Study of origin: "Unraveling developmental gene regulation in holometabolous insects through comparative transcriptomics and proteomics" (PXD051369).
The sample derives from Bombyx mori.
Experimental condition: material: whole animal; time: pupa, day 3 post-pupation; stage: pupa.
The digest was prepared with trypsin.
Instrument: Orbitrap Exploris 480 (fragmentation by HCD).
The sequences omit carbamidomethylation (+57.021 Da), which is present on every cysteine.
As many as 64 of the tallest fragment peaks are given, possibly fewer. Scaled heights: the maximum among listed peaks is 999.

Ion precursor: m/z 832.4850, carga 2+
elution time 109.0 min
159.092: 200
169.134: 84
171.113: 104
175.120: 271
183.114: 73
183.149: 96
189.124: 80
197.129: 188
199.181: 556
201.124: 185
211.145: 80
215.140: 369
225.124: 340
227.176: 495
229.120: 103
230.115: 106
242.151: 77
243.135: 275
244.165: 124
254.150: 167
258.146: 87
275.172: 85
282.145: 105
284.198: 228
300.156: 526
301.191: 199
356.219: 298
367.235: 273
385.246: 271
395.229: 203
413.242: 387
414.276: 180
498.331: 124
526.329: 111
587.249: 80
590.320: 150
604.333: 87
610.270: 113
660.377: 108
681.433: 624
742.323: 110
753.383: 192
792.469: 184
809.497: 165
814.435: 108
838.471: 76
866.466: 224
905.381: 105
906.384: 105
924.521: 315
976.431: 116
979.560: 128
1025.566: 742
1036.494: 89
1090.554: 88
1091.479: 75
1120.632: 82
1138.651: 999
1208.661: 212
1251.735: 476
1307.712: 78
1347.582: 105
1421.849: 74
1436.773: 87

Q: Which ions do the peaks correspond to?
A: 244.165 -> y2; 301.191 -> y3; 414.276 -> y4; 681.433 -> y7; 809.497 -> y8; 924.521 -> y9; 1025.566 -> y10; 1138.651 -> y11; 1251.735 -> y12; 1421.849 -> y14; 243.135 -> b2; 300.156 -> b3; 413.242 -> b4; 526.329 -> b5; 792.469 -> y8-NH3; 1120.632 -> y11-H2O; 225.124 -> b2-H2O; 282.145 -> b3-H2O; 395.229 -> b4-H2O; 215.140 -> a2; 385.246 -> a4; 498.331 -> a5; 171.113 -> internal LG; 199.181 -> internal LI-CO; 227.176 -> internal LI; 284.198 -> internal LGL

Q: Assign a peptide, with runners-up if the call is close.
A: ELGLILTDQPGLLGPK
How sure: 99%

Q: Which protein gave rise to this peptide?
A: Membrane-associated protein Hem (A0A8R2LY88), residues 349 to 364.

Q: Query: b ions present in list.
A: b2, b3, b4 and b5.

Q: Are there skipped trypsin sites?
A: There are none.